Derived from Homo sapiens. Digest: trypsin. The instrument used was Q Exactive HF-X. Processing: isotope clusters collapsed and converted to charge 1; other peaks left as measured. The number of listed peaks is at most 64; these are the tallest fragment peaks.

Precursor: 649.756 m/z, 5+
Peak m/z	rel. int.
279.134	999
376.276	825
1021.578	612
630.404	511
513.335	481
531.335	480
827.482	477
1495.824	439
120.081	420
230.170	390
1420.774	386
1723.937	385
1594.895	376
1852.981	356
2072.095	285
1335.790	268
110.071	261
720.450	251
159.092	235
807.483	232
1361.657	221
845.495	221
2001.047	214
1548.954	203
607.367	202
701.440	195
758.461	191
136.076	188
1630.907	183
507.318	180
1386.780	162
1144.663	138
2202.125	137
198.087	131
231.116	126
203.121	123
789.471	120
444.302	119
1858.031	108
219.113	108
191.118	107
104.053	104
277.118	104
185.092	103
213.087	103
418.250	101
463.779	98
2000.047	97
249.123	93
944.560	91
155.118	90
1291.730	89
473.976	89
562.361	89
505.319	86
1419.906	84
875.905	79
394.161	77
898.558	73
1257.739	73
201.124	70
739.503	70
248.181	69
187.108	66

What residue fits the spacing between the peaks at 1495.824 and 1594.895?
The match is valine (V): gap 99.071, residue mass 99.068.

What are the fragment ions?
y1+ 376.276
b4+ 630.404
y2+ 513.335
b3+ 531.335
b7-H2O+ 827.482
y10+ 1495.824
imm(F) 120.081
tag ion 230.170
y12+ 1723.937
y11+ 1594.895
y13+ 1852.981
y9+ 1335.790
imm(H) 110.071
b7+ 845.495
y14+ iso1 2001.047
b5+ 701.440
b6+ 758.461
y16+ 2202.125
internal VM 231.116
internal VM-CO 203.121
internal AF 219.113
internal AF-CO 191.118
imm(M) 104.053
internal FE 277.118
internal PD-CO 185.092
internal PD 213.087
b2+ 418.250
y14+ 2000.047
internal FE-CO 249.123
b8+ 944.560
y7++ 562.361
y4+ 739.503
internal SV 187.108

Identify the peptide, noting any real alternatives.
(+229.16)-STLVAGSVVMAFEEVC(+57.02)PDRIDLIHK(+229.16)
Estimated confidence: confident

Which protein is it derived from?
AP-3 complex subunit beta-1 (AP3B1, O00203), residues 200 to 224.